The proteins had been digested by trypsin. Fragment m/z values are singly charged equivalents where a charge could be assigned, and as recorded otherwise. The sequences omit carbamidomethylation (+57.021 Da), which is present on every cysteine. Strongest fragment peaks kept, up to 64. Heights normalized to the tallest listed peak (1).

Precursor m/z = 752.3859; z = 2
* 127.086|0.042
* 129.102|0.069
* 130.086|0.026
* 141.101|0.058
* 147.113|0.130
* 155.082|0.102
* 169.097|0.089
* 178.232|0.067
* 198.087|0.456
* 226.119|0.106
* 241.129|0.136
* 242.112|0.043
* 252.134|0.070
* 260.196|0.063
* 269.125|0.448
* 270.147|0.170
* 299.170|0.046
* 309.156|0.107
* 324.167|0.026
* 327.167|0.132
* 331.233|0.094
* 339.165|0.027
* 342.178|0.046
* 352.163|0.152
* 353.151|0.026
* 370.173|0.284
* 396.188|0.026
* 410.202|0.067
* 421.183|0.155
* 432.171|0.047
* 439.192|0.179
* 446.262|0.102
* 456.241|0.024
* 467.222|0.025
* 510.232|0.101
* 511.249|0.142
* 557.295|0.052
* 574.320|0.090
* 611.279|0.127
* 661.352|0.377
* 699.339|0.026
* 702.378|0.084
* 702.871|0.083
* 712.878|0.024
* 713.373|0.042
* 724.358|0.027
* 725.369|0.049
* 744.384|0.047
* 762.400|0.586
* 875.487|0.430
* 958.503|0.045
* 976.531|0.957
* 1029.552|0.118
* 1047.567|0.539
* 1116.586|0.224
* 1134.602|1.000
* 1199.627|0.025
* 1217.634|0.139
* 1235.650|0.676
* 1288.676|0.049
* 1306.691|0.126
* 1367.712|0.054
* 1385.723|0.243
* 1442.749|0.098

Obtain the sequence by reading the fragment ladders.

The neutral mass calculated from the precursor m/z 752.3859 and charge 2+ is 1502.757 Da.

In the y series, reading runs from the C-terminus and begins at water plus a proton (19.018):
y1 147.113: +128.095 = K
y2 260.196: +113.083 = L/I
y3 331.233: +71.037 = A
y4 446.262: +115.029 = D
y5 574.320: +128.058 = Q
y6 661.352: +87.032 = S
y7 762.400: +101.048 = T
y8 875.487: +113.087 = L/I
y9 976.531: +101.044 = T
y10 1047.567: +71.036 = A
y11 1134.602: +87.035 = S
y12 1235.650: +101.048 = T
y13 1306.691: +71.041 = A
Delta (MH+ - last y): 197.07 = a gap, not read here

The b ladder begins at 1.007 (a proton) and is read from the N-terminus:
b 198.087: +197.080 = a gap, not read here
b 269.125: +71.038 = A
b 370.173: +101.048 = T

From these steps alone: [197.080 Da]ATSATLTSQDALK. L is written for L/I.

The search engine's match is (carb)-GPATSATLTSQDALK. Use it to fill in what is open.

197.080 Da is (carb)-GP, whose residues add up to 197.080.
Peptide mass: 1502.758 Da (calculated).

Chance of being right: 85%
Fragment matches: 129.102 y(1)-18, 130.086 y(1)-17, 141.101 PA-28 internal, 147.113 y(1), 169.097 PA internal, 198.087 b(2), 241.129 a(3), 252.134 PAT-18 internal, 260.196 y(2), 269.125 b(3), 270.147 PAT internal, 331.233 y(3), 342.178 a(4), 352.163 b(4)-18, 370.173 b(4), 432.171 TSQD internal, 439.192 b(5)-18, 446.262 y(4), 510.232 b(6)-18, 557.295 y(5)-17, 574.320 y(5), 611.279 b(7)-18, 661.352 y(6), 702.378 y(14)^2, 724.358 b(8)-18, 744.384 y(7)-18, 762.400 y(7), 875.487 y(8), 976.531 y(9), 1029.552 y(10)-18, 1047.567 y(10), 1116.586 y(11)-18, 1134.602 y(11), 1217.634 y(12)-18, 1235.650 y(12), 1288.676 y(13)-18, 1306.691 y(13), 1385.723 y(14)-18